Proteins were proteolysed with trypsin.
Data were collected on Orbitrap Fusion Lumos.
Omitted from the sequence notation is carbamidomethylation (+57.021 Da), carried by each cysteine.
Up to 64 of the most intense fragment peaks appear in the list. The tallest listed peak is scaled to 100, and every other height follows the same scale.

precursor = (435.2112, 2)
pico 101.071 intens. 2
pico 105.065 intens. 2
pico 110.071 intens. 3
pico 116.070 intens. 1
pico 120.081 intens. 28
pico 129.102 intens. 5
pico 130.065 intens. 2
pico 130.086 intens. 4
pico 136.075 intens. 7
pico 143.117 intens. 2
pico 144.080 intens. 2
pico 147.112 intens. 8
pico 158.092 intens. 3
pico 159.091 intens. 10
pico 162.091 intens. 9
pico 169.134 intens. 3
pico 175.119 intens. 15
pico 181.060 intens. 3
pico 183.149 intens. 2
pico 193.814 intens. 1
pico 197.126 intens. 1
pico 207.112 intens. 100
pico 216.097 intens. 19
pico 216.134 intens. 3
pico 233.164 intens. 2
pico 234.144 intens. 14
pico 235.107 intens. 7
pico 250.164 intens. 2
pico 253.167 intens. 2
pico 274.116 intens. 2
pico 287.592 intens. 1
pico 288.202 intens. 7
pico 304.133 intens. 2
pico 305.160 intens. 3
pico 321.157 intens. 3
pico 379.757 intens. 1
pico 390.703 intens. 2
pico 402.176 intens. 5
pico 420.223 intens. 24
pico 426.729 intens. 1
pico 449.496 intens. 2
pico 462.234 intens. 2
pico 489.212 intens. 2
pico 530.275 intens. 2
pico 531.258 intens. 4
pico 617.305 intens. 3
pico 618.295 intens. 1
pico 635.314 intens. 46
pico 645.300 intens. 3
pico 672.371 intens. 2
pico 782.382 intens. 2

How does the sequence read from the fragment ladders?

Precursor record: m/z 435.2112 | charge 2+ | neutral mass 868.408 Da.

y series, C-terminal end first, starting from the mass of water plus a proton (19.018):
y1 147.112: +128.094 = K
y2 234.144: +87.032 = S
y3 420.223: +186.079 = W
y5 635.314: +215.091 = a gap (could be N + T, or Q + S, in either order)
y6 782.382: +147.068 = F
Gap from the last y ion to MH+: 87.03 = S

Reading, N- to C-terminus: SF<215.091>WSK (unresolved stretches are given as masses).

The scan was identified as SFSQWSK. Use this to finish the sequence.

SQ weighs 215.091, for the gap of 215.091.
Calculated mass 868.408 Da; observed 868.408 Da.

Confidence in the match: 95%
Identified fragments:
imm(Q): 101.071
imm(F): 120.081
y1-H2O: 129.102
y1-NH3: 130.086
y1: 147.112
imm(W): 159.091
a2: 207.112
int(SQ): 216.097
y2-H2O: 216.134
y2: 234.144
b2: 235.107
int(WS): 274.116
int(SQW): 402.176
y3: 420.223
y4-H2O: 530.275
y4-NH3: 531.258
y5-H2O: 617.305
y5: 635.314
y6: 782.382